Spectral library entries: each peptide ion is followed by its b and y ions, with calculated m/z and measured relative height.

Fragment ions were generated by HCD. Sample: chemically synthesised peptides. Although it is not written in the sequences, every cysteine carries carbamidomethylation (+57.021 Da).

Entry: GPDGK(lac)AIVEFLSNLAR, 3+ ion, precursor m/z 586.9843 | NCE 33
155.08 2 b(2)
175.12 15 y(1)
246.16 9 y(2)
270.11 4 b(3)
359.24 8 y(3)
405.72 2 b(8)^2
473.28 17 y(4)
527.25 8 b(5)
560.32 100 y(5)
598.28 19 b(6)
673.40 41 y(6)
711.37 24 b(7)
810.44 12 b(8)
820.47 33 y(7)
939.48 16 b(9)
949.51 23 y(8)
1048.58 4 y(9)
1086.55 5 b(10)

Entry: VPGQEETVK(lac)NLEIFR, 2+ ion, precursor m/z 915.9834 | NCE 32
175.12 55 y(1)
197.13 20 b(2)
254.15 20 b(3)
322.19 7 y(2)
382.21 14 b(4)
435.27 13 y(3)
511.25 7 b(5)
564.31 15 y(4)
577.79 10 b(10)^2
640.29 13 b(6)
677.40 10 y(5)
698.85 7 b(12)^2
725.38 8 y(11)^2
741.34 10 b(7)
789.41 2 y(12)^2
791.44 33 y(6)
840.41 14 b(8)
866.45 100 y(14)^2
991.56 71 y(7)
1040.53 6 b(9)
1090.63 11 y(8)
1154.57 1 b(10)
1191.67 36 y(9)
1320.72 21 y(10)
1449.76 15 y(11)
1577.82 10 y(12)
1634.84 35 y(13)

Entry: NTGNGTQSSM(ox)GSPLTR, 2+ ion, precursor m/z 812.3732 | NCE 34
175.12 26 y(1)
216.10 49 b(2)
273.12 8 b(3)
276.17 18 y(2)
387.16 7 b(4)
389.25 7 y(3)
444.18 5 b(5)
486.30 100 y(4)
573.34 18 y(5)
630.36 45 y(6)
777.39 19 y(7)
864.42 33 y(8)
951.46 67 y(9)
1079.52 34 y(10)
1180.56 13 y(11)
1237.58 23 y(12)
1351.63 8 y(13)
1408.65 13 y(14)

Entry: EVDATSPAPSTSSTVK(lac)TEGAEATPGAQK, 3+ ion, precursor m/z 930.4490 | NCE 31
138.09 1 y(2)^2
147.11 6 y(1)
229.12 6 b(2)
275.17 6 y(2)
344.15 7 b(3)
346.21 6 y(3)
403.23 3 y(4)
415.18 7 b(4)
465.24 1 y(10)^2
500.28 100 y(5)
516.23 8 b(5)
529.76 1 y(11)^2
580.28 1 y(12)^2
601.33 21 y(6)
603.26 6 b(6)
672.37 15 y(7)
680.34 2 y(13)^2
700.31 1 b(7)
771.35 9 b(8)
780.40 1 y(15)^2
801.41 16 y(8)
815.89 1 b(16)^2
866.42 1 b(17)^2
868.40 2 b(9)
872.45 7 y(9)
929.47 25 y(10)
955.44 2 b(10)
961.47 1 y(19)^2
994.97 1 b(20)^2
1010.00 2 y(20)^2
1045.52 2 y(21)^2
1056.48 1 b(11)
1058.51 14 y(11)
1094.04 2 y(22)^2
1095.01 2 b(22)^2
1143.52 2 b(12)
1159.56 17 y(12)
1230.55 2 b(13)
1330.65 1 y(27)^2
1331.60 1 b(14)
1359.68 9 y(13)
1430.66 2 b(15)
1458.74 2 y(14)
1630.78 1 b(16)
1646.82 1 y(16)
1733.86 1 y(17)

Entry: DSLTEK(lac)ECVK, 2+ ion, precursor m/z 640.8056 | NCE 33
147.11 100 y(1)
203.07 51 b(2)
246.18 31 y(2)
316.15 33 b(3)
417.20 16 b(4)

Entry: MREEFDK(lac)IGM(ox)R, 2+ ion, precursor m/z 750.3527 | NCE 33
175.12 79 y(1)
288.15 13 b(2)
417.19 17 b(3)
692.38 17 y(5)
808.33 100 b(6)
1008.45 23 b(7)
1121.53 20 b(8)

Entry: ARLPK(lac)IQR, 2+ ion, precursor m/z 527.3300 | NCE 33
175.12 100 y(1)
228.15 23 b(2)
303.18 5 y(2)
319.70 15 b(5)^2
341.23 9 b(3)
357.22 28 y(5)^2
413.76 7 y(6)^2
416.26 7 y(3)
491.81 6 y(7)^2
616.38 4 y(4)
638.40 31 b(5)
713.43 74 y(5)
751.48 25 b(6)
826.51 46 y(6)
879.54 32 b(7)